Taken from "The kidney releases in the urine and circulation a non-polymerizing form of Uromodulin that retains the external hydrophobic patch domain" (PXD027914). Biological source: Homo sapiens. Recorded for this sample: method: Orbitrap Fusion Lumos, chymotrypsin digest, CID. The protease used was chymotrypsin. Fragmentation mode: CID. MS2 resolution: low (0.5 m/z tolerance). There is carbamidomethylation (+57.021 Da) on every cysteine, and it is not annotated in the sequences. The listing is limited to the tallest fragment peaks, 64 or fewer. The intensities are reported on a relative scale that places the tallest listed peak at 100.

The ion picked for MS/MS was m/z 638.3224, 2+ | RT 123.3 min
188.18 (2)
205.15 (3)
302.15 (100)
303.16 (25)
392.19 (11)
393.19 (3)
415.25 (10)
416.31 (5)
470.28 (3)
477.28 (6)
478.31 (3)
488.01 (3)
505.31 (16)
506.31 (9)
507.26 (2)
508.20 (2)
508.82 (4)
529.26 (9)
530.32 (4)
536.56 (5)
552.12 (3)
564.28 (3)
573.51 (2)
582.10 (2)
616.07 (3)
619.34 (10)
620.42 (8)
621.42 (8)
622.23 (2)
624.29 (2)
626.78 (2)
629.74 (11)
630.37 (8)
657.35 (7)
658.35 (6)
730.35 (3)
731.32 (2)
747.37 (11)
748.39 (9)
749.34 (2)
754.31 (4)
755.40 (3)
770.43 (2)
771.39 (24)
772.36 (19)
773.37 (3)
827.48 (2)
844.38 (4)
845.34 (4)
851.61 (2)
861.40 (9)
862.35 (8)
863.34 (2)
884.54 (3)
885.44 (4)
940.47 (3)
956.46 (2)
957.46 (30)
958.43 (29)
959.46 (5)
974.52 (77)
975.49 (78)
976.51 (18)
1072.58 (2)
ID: IDYINQNLPW (0.99)
Chemical formula: C60H86N14O17
Theoretical neutral mass: 1274.6295 Da
Share of listed intensity explained: 52%
Backbone bonds with an ion: 7 of 9
Source protein: Alpha-2-HS-glycoprotein (AHSG, P02765)
Observed mass: 1274.630 Da
Specificity: one end was not made by the enzyme
Annotated peaks:
* 302.15 = y2+
* 974.52 = b8+
* 957.46 = b8-NH3+
* 771.39 = y6+
* 505.31 = b4+
* 747.37 = b6+
* 392.19 = b3+
* 619.34 = b5+
* 415.25 = y3+
* 861.40 = b7+
* 529.26 = y4+
* 657.35 = y5+
* 477.28 = a4+
* 844.38 = b7-NH3+
* 530.32 = y4+ 13C
* 754.31 = y6-NH3+
* 884.54 = y7+
* 205.15 = y1+
* 393.19 = b3+ 13C
* 730.35 = b6-NH3+
* 956.46 = b8-H2O+